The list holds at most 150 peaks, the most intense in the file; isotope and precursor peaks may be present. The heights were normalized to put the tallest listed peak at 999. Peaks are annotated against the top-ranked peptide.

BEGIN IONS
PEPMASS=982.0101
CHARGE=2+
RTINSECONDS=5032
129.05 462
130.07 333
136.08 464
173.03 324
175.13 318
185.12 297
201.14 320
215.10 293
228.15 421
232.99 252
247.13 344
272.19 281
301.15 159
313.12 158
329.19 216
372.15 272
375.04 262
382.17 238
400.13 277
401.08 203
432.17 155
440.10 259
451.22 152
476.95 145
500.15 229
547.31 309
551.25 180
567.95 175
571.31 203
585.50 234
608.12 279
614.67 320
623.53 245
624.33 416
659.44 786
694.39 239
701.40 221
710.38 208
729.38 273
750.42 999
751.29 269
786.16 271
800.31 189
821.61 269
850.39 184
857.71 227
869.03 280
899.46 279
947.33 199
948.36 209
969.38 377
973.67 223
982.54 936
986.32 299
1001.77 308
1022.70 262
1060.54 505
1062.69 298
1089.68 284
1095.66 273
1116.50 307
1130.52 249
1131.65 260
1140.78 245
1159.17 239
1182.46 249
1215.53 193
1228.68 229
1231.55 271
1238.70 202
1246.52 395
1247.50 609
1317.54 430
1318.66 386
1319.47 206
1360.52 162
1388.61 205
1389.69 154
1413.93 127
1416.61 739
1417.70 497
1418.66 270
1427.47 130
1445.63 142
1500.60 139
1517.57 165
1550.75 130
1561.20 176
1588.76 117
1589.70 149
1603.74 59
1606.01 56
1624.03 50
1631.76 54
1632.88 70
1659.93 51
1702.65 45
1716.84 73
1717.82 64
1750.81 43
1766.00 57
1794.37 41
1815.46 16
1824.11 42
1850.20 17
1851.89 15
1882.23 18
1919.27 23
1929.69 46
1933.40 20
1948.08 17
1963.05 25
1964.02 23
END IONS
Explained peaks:
a2+	232.99
y2+	247.13
y4+	375.04
b5-H2O+	500.15
y6+	547.31
b13++	659.44
b9+	947.33
b10+	1060.54
b11+ or y12+	1131.65
b12-H2O+	1228.68
b12+	1246.52
b13+	1317.54
b13+ isotope	1318.66
y14+	1388.61
y14+ isotope	1389.69
b14+	1416.61
b14+ isotope	1417.70
y15+	1445.63
b15-NH3+	1500.60
b15+	1517.57
b16+	1588.76
a17+	1631.76
b17+	1659.93
y18+	1702.65
b18+	1716.84
b18+ isotope	1717.82
Match: LFGSIGTRDIADAVTAAGVE (99%)
Modifications: none
Elemental formula: C85H139N23O30
Calculated mass: 1962.0058 Da
Bond coverage: 12 of 19
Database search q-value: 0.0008
Neutral mass: 1962.006 Da
Order not shown by the fragments: L1-F2, G3-I5, T7-D9, A11-D12, V19-E20

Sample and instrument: The peptides come from proteins digested with trypsin. Fragmentation: HCD; instrument: Orbitrap Fusion. Fragment tolerance: 0.5 m/z.